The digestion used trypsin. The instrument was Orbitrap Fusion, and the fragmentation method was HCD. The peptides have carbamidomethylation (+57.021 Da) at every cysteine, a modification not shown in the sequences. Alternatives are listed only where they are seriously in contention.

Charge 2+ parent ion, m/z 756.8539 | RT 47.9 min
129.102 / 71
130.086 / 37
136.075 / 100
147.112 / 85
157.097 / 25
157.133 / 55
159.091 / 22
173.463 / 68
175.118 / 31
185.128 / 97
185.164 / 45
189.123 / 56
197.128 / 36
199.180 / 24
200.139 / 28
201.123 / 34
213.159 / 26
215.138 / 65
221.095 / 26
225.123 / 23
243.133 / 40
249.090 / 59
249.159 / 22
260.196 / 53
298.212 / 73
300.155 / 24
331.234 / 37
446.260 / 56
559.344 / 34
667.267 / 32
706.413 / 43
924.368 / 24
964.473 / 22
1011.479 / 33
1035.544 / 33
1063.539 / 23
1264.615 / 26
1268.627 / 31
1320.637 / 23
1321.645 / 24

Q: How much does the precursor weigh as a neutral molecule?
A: 1511.693 Da. Working: subtract the proton mass 1.00728 from the m/z, then multiply by 2.

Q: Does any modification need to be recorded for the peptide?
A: The answer is yes: oxidation on M1.

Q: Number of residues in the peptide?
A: Its length is 13 residues.

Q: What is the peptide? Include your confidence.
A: {"M[+15.9949]TDNSNQFLDALK": 0.99}

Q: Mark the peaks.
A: 147.11: y1+, 260.20: y2+, 331.23: y3+, 446.26: y4+, 559.34: y5+, 706.41: y6+, 1035.54: y9+, 1264.62: y11+, 249.09: b2+, 129.10: y1-H2O+, 130.09: y1-NH3+, 221.10: a2+, 300.16: internal-LDA

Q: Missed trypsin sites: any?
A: No site was missed.

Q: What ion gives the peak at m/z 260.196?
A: At m/z 260.196: y2+, corresponding to the last 2 residues (LK), charge 1+.

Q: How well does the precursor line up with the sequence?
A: Referenced to the computed m/z of 756.8536, the error is +0.4 ppm.

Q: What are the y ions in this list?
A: y1, y2, y3, y4, y5, y6, y9 and y11.